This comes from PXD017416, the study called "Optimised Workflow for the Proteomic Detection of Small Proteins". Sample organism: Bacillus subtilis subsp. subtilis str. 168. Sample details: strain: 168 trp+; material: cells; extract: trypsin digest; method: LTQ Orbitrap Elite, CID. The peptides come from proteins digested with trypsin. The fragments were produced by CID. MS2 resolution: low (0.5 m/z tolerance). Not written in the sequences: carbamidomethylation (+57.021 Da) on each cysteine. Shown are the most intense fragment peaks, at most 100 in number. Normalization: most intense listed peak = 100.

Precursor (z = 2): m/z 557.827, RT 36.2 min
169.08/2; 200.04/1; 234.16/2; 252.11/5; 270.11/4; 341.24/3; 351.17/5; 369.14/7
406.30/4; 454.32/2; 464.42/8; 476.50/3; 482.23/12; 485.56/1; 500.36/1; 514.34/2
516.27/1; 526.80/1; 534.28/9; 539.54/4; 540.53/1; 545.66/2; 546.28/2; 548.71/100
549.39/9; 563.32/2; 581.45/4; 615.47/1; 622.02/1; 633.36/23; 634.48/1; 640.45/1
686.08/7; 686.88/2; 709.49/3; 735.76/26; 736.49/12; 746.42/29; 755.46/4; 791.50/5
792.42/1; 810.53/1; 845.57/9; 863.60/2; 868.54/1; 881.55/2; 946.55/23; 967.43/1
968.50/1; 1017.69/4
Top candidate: PATVLVQTASK 0.99
Elemental formula: C49H87N13O16
Bond coverage: 8 of 10
Protein: Phosphocarrier protein HPr (ptsH, P08877)
Protein positions: 18-28
Protein's organism: Bacillus subtilis
Measured neutral mass: 1113.639 Da
Fragment annotation:
b3-H2O: 252.11
b3: 270.11
a4: 341.24
b4-H2O: 351.17
b4: 369.14
y4: 406.30
a5: 454.32
b5-H2O: 464.42
b5: 482.23
y5: 534.28
precursor-H2O++: 548.71
b6: 581.45
y6: 633.36
y6 M+1: 634.48
b7: 709.49
y7: 746.42
y8: 845.57
b9: 881.55
y9: 946.55
y10: 1017.69